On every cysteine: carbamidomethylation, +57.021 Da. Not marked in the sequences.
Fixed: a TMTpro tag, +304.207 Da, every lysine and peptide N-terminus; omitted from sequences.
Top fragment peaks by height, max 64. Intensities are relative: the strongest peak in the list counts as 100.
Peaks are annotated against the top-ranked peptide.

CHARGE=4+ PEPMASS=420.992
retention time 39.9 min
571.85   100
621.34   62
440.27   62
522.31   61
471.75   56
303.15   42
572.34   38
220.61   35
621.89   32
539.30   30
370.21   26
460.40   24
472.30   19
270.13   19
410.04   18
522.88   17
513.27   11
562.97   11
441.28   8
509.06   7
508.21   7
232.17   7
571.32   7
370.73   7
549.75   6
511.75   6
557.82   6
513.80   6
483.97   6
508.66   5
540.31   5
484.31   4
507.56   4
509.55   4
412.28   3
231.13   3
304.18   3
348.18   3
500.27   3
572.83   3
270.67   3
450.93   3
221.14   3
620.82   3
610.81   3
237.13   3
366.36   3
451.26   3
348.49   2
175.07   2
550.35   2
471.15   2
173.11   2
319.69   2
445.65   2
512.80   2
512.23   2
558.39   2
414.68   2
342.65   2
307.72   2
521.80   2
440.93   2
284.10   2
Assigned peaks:
m/z 175.07: y1+
m/z 220.61: y4++
m/z 232.17: y2+
m/z 270.13: y5++
m/z 303.15: y3+
m/z 370.21: y7++
m/z 440.27: y4+
m/z 460.40: b10+++
m/z 471.75: b6++
m/z 513.27: b7-H2O++
m/z 522.31: b7++
m/z 539.30: y5+
m/z 571.85: b8++
m/z 621.34: b9++
Call: RPTPADTVVHAGR
Match probability: 99%
PTMs: only the fixed ones | Elemental formula: C66[13C]7H122N22[15N]2O21 | Monoisotopic mass: 1679.9392 Da | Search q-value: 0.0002 | Organism: Streptomyces formicae

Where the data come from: The sample material stems from Streptomyces formicae. Protease for the digest: trypsin. Measured on Orbitrap Eclipse (CID). Fragments were measured at unit resolution, so match them within 0.5 m/z.